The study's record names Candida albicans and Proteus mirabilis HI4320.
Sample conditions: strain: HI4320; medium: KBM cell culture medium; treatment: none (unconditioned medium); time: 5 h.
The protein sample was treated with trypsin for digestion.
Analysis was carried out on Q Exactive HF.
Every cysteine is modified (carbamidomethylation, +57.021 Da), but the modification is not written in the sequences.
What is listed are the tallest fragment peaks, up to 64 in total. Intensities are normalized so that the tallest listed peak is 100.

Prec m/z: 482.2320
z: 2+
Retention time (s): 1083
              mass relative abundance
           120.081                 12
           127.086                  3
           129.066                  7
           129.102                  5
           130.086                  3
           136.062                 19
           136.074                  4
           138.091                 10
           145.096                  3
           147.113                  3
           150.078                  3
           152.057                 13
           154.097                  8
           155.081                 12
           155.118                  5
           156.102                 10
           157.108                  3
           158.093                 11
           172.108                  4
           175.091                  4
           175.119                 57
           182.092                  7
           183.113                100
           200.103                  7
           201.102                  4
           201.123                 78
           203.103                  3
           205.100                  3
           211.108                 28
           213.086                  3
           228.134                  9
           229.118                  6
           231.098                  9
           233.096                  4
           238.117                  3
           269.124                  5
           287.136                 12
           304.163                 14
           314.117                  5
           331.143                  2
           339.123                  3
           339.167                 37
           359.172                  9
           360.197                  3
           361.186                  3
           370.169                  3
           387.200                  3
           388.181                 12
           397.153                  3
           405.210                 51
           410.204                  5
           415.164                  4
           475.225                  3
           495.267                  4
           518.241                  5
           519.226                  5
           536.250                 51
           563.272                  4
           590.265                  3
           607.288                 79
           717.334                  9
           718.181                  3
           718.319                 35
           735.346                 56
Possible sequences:
1. EVQAMTER, probability 99%
PTMs: none | Chemical formula: C38H66N12O15S | Calculated mass: 962.4491 Da | Matched intensity: 69% | Cleavages seen: 6 of 7 | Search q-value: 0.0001 | Organism: Proteus mirabilis | Measured neutral mass: 962.449 Da
Peak annotations: 607.288 (y5), 201.123 (a2), 175.119 (y1), 735.346 (y6), 405.210 (y3), 536.250 (y4), 339.167 (b3-18), 718.319 (y6-17), 211.108 (b2-18), 304.163 (y2), 388.181 (y3-17), 287.136 (y2-17), 158.093 (y1-17), 231.098 (TE internal), 717.334 (y6-18), 359.172 (y6-18^2), 228.134 (VQ internal), 200.103 (QA internal), 229.118 (b2), 519.226 (y4-17), 518.241 (y4-18), 410.204 (b4-18), 172.108 (QA-28 internal), 233.096 (MT internal), 387.200 (y3-18), 203.103 (TE-28 internal), 213.086 (TE-18 internal), 157.108 (y1-18), 205.100 (MT-28 internal), 590.265 (y5-17), 331.143 (QAM internal)